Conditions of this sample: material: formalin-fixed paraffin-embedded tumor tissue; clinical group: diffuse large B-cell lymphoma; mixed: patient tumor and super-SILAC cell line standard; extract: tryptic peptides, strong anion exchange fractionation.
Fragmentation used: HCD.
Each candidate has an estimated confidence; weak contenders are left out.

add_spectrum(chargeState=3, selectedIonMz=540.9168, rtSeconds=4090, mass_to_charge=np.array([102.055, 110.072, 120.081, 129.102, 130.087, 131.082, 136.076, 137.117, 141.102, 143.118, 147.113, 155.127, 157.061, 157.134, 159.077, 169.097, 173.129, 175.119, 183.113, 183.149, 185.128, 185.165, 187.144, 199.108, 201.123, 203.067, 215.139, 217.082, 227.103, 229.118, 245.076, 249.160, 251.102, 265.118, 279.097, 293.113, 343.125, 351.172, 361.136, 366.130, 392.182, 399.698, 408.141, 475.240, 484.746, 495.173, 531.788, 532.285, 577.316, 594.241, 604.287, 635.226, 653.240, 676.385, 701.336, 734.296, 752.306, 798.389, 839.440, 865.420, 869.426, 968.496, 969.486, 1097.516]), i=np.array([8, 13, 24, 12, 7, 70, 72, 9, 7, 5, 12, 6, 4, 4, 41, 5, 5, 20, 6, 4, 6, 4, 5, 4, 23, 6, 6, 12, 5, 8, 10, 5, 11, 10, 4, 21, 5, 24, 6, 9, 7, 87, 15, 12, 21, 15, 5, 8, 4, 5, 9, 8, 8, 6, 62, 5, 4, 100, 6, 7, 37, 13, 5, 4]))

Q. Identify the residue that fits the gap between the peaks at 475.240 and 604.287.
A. Delta = 129.047; match: glutamate (E) (residue mass 129.043).

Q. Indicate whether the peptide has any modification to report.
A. No, none to report.

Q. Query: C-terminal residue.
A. Arginine (R)

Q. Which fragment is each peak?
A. 102.055 [imm(E)] | 110.072 [imm(H)] | 131.082 [a2] | 136.076 [imm(Y)] | 141.102 [internal AP-CO] | 159.077 [b2] | 169.097 [internal AP] | 175.119 [y1] | 199.108 [internal PE-CO] | 201.123 [internal EV-CO] | 203.067 [internal SD] | 227.103 [internal PE] | 229.118 [internal EV] | 251.102 [internal DY-CO] | 265.118 [internal YE-CO] | 279.097 [internal DY] | 293.113 [internal YE] | 343.125 [b4-H2O] | 351.172 [y5++] | 361.136 [b4] | 366.130 [internal SDY] | 392.182 [internal YEV] | 399.698 [y6++] | 408.141 [internal DYE] | 475.240 [y3] | 484.746 [y8++] | 495.173 [internal SDYE] | 604.287 [y4] | 635.226 [b6-H2O] | 653.240 [b6] | 701.336 [y5] | 734.296 [b7-H2O] | 752.306 [b7] | 798.389 [y6] | 869.426 [y7] | 968.496 [y8]

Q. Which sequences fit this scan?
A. {"SASDYEVAPPEYHR": "almost certain, 99%"}